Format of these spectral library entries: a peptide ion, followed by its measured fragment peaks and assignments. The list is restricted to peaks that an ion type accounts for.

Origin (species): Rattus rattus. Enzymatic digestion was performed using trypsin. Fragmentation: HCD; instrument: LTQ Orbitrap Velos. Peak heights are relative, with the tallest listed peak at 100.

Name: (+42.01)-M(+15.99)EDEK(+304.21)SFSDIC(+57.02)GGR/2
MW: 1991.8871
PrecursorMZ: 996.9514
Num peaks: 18
102.055 13 E immonium
112.087 8 R-NH3 immonium
133.043 9 C(cam) immonium
158.092 24 y1-NH3+
175.119 28 y1+
190.053 38 b1+
255.097 12 b2-CH4SO+
272.135 12 y3-NH3+
275.081 11 internal-C(+57.02)GG
289.162 20 y3+
370.124 17 b3-CH4SO+
432.166 26 y4-NH3+
437.168 6 internal-SFSD
449.192 24 y4+
562.277 100 y5+
677.305 13 y6+
764.335 19 y7+
911.401 18 y8+
P(correct): 0.99

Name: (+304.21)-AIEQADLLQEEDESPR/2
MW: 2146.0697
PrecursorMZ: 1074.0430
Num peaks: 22
158.092 6 y1-NH3+
175.119 17 y1+
240.098 7 internal-EQ-H2O
245.077 4 internal-ED
255.145 25 y2-NH3+
258.108 5 internal-EQ
272.172 14 y2+
305.209 10 tag ion
315.130 4 internal-QAD
342.177 4 y3-NH3+
348.252 10 a1+
359.204 18 y3+
376.247 100 b1+
461.336 8 a2+
470.235 8 y4-H2O+
488.246 31 y4+
489.331 17 b2+
603.274 7 y5+
618.374 11 b3+
732.316 5 y6+
746.432 6 b4+
932.497 10 b6+
P(correct): 0.99